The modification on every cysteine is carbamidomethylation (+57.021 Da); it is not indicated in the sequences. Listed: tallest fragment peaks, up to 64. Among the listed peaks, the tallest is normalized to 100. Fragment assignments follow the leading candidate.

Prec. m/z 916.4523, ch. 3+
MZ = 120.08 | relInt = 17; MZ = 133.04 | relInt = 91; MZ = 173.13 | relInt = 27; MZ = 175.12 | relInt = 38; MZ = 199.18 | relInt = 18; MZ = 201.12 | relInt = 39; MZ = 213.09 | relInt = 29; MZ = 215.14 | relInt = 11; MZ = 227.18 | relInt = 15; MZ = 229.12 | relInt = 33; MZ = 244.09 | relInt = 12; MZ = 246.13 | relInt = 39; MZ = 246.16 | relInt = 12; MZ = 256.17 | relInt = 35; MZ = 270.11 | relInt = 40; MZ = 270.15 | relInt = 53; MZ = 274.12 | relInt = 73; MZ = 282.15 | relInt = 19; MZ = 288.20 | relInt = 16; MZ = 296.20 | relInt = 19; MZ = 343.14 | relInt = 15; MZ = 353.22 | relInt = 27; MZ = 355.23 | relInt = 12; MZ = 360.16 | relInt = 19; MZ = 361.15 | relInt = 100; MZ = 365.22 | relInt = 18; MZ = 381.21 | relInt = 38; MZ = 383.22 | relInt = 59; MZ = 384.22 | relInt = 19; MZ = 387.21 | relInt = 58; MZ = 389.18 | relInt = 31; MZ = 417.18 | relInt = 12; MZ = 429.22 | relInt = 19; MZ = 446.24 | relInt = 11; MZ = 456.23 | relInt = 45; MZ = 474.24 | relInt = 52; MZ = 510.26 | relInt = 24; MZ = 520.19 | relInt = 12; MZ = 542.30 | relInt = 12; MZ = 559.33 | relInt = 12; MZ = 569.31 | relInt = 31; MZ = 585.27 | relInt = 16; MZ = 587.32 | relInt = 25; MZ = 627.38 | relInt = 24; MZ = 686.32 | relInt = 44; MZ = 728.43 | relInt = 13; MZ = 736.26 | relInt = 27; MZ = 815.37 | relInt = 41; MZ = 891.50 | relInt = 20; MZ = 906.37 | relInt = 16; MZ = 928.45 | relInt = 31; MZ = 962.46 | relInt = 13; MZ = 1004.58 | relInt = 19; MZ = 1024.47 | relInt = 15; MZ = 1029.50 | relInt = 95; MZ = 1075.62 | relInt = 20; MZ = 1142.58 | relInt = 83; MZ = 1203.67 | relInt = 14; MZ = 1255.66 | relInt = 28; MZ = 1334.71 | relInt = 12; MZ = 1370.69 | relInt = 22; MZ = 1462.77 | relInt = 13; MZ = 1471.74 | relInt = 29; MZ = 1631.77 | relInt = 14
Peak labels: 175.12 -> y1 +R | 246.16 -> y2 +A | 383.22 -> y3 +H | 585.27 -> y5 +SD | 686.32 -> y6 +T | 815.37 -> y7 +E | 928.45 -> y8 +L | 1029.50 -> y9 +T | 1142.58 -> y10 +I | 1255.66 -> y11 +I | 1370.69 -> y12 +D | 1471.74 -> y13 +T | 1631.77 -> y14 +C | 1024.47 -> y18^2+ | 201.12 -> b2 +SL | 361.15 -> b3 +C | 474.24 -> b4 +L | 587.32 -> b5 +L | 343.14 -> b3-H2O | 456.23 -> b4-H2O | 569.31 -> b5-H2O | 173.13 -> a2 | 446.24 -> a4 | 559.33 -> a5 | 199.18 -> int(LL-CO) | 213.09 -> int(PD) | 215.14 -> int(IT) | 227.18 -> int(LL) | 229.12 -> int(DI) | 246.13 -> int(LC-CO) | 270.11 -> int(GPD) | 274.12 -> int(LC) | 360.16 -> int(PDF) | 387.21 -> int(LCL) | 417.18 -> int(GPDF) | 520.19 -> int(PDFC) | 736.26 -> int(PDFCTD) | 120.08 -> imm(F) | 133.04 -> imm(C(cam))
Best candidate: SLCLLLGPDFCTDIITLETSDHAR (0.99)
Mods: only the fixed ones
Elemental formula: C118H191N31O40S2
Mass error: +1.6 ppm
Measured neutral mass: 2746.335 Da
Residues the ladder does not order: S1-L2, G7-F10, S20-D21

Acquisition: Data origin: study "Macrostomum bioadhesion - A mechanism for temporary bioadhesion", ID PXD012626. Sample source (organism): Macrostomum lignano. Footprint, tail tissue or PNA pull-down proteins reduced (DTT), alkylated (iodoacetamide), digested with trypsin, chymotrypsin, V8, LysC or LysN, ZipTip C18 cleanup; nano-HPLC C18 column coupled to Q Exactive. Conditions of this sample: strain: DV1; material: tail tissue; extract: deglycosylated. Protein cleavage by trypsin. Spectra were recorded on Q Exactive using HCD fragmentation.